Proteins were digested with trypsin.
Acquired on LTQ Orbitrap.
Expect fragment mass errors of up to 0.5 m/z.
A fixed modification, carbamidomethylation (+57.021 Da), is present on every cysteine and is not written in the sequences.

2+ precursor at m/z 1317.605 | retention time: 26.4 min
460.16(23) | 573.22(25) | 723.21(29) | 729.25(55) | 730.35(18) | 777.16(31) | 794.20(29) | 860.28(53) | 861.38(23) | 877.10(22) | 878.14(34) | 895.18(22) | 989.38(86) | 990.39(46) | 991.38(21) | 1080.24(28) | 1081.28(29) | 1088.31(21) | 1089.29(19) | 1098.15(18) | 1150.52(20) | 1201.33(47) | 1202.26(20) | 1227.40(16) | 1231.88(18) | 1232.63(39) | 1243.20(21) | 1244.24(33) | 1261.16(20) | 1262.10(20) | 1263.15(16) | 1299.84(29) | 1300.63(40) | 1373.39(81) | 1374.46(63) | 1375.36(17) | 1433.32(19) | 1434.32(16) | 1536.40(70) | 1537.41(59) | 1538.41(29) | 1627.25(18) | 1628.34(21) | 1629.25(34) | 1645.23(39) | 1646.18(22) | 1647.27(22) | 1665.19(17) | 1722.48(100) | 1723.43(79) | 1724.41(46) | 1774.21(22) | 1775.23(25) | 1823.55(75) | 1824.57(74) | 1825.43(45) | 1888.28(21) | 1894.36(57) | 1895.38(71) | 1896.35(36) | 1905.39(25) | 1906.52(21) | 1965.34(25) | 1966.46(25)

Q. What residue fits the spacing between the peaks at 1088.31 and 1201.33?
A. Spacing 113.02 -> leucine or isoleucine (L/I), residue mass 113.08.

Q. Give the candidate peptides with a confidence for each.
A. GNYGYNAATGEYGDLVEMGVLDPTK (99%)

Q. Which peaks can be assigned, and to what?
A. 460.16 (y4), 573.22 (y5), 729.25 (y7), 860.28 (y8), 989.38 (y9), 1088.31 (y10), 1201.33 (y11), 1373.39 (y13), 1536.40 (y14), 1722.48 (y16), 1823.55 (y17), 1150.52 (y22²⁺), 1231.88 (y23²⁺), 1098.15 (b11), 1261.16 (b12), 1433.32 (b14), 1645.23 (b16), 1905.39 (b18), 794.20 (b8-NH3), 895.18 (b9-NH3), 1080.24 (b11-H2O), 1081.28 (b11-NH3), 1243.20 (b12-H2O), 1628.34 (b16-NH3), 730.35 (y7 13C), 861.38 (y8 13C), 990.39 (y9 13C), 1202.26 (y11 13C), 1374.46 (y13 13C), 1434.32 (b14 13C), 1537.41 (y14 13C), 1646.18 (b16 13C), 1723.43 (y16 13C), 1824.57 (y17 13C), 1906.52 (b18 13C)